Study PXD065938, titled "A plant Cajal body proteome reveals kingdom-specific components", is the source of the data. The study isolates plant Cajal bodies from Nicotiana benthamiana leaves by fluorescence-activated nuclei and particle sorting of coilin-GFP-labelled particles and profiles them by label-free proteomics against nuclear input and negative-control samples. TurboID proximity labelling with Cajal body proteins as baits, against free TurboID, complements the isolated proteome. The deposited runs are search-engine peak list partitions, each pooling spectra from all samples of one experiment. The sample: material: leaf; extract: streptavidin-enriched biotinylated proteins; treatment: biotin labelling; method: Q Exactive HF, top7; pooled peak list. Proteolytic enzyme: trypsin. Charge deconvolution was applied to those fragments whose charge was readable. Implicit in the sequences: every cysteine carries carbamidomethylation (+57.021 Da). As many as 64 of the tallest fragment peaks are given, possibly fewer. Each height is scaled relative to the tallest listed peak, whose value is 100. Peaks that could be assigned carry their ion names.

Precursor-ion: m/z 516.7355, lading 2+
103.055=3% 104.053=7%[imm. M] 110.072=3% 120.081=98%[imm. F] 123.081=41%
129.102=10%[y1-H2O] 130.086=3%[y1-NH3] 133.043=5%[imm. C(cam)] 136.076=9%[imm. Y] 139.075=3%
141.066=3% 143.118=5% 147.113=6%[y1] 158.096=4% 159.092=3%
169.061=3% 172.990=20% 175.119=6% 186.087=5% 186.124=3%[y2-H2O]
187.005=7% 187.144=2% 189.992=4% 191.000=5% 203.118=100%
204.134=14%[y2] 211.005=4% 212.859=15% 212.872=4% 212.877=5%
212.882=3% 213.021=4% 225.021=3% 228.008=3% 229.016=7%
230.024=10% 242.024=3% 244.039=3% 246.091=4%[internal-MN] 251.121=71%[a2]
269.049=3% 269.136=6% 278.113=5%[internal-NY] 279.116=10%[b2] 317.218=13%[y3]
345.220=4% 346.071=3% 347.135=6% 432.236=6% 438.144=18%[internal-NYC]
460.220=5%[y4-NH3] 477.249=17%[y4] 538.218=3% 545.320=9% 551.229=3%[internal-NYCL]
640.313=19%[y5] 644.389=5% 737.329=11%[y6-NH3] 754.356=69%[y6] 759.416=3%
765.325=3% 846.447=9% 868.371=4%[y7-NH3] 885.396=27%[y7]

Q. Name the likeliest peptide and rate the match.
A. FMNYCLGK
Certainty: confident

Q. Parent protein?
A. Methylenetetrahydrofolate reductase (LOC104233360, A0A1U7WYR3, Nicotiana sylvestris), residues 398 to 405.

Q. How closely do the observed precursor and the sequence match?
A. The calculated value is m/z 516.7357, and the resulting error is -0.4 ppm.

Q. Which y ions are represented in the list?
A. y1, y2, y3, y4, y5, y6 and y7.

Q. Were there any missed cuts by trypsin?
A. None present.